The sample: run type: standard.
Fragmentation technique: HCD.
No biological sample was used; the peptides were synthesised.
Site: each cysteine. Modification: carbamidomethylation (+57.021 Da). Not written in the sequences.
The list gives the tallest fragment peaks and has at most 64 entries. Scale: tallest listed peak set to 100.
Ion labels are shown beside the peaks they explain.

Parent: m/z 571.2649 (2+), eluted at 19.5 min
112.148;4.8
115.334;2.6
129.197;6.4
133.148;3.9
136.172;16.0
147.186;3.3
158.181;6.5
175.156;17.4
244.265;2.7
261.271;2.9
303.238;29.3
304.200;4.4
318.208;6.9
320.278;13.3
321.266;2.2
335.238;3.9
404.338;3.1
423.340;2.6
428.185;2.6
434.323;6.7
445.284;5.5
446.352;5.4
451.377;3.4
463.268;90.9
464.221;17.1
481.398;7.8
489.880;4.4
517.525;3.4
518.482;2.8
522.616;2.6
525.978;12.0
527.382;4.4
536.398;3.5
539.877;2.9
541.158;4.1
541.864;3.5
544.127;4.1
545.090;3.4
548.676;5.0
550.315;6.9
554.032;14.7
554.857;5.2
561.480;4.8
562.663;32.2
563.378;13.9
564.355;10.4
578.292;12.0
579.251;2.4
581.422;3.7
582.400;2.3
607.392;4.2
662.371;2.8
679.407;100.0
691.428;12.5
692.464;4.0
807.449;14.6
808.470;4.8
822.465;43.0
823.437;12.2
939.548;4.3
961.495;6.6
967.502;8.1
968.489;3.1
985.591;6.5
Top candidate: YRMLDQCR
Reliability: 60%
Runners-up: another sequence or form, probability 40%